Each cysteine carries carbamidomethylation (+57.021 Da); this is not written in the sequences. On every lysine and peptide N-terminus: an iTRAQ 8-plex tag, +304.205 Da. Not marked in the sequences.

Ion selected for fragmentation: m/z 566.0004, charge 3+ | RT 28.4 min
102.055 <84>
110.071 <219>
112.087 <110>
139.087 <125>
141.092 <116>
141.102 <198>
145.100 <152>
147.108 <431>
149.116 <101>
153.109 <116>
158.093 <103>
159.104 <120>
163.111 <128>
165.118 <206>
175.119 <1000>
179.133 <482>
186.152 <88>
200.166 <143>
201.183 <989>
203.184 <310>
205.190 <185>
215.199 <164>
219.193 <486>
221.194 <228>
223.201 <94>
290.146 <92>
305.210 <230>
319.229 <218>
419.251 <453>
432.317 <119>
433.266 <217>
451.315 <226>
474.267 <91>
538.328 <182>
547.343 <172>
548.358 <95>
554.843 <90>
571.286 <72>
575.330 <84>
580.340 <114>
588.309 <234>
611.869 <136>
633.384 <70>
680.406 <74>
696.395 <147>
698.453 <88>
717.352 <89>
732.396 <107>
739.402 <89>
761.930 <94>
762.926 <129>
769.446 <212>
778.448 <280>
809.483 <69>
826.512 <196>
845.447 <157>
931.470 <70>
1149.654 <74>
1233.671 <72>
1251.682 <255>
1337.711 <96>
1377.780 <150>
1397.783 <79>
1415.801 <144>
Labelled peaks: nothing assigned
Potential peptides: no peptide assigned
Precursor neutral mass: 1694.979 Da

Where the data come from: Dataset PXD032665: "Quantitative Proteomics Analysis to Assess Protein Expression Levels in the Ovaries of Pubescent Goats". Organism: Capra hircus. The protease here was trypsin. Instrument of acquisition: Q Exactive HF.